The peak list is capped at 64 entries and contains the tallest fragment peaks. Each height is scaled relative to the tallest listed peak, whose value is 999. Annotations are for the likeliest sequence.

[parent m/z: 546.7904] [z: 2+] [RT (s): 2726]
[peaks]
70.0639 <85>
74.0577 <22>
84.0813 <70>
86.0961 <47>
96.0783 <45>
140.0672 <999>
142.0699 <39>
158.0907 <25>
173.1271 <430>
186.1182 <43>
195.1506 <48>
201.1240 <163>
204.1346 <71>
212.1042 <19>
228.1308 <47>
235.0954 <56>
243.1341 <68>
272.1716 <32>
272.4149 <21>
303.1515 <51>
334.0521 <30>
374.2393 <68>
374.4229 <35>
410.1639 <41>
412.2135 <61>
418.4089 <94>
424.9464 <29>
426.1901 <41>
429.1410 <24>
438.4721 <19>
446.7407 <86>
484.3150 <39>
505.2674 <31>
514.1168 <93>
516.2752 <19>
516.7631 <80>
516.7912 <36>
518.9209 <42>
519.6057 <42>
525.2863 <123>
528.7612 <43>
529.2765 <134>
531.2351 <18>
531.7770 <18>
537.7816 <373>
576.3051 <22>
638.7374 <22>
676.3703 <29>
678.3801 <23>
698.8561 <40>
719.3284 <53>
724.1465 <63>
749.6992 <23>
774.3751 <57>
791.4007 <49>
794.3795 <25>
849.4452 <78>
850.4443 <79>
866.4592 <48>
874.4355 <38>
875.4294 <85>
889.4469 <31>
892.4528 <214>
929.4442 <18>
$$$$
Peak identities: 204.1346 (y2), 374.2393 (y4), 676.3703 (y6), 791.4007 (y7), 892.4528 (y8), 201.1240 (b2), 719.3284 (b6), 889.4469 (b8), 774.3751 (y7-NH3), 874.4355 (y8-H2O), 875.4294 (y8-NH3), 929.4442 (b9-NH3), 173.1271 (a2), 537.7816 (precursor-H2O²⁺), 84.0813 (imm K-NH3), 86.0961 (imm L/I)
Proposed peptides:
#1 SLTDMK(carb)GIGK | fairly confident, 90%
Modifications: carbamylation on K6
Theoretical neutral mass: 1091.5645 Da
Intensity explained: 36%
Cleavages seen: 5 of 9
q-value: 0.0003
Protein match: Small ribosomal subunit protein uS13 (rps13P, I3R8A9)
Location: 37-46
Protein's organism: Haloferax mediterranei
Neutral mass: 1091.566 Da

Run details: Biological source: Haloferax mediterranei ATCC 33500. Experimental condition: strain: R-4 (ATCC 33500); material: membrane fraction (detergent micelles); genotype: wild type; treatment: anaerobic with 50 mM nitrate (denitrifying); time: 6 days anaerobic incubation; medium: 20% salt water with 0.5% yeast extract; extract: Triton X-100 solubilised membrane proteins; method: reversed-phase peptide LC, positive ESI QTOF, Auto MS/MS. Peptides were generated by digestion with trypsin. Precursors were fragmented using CID.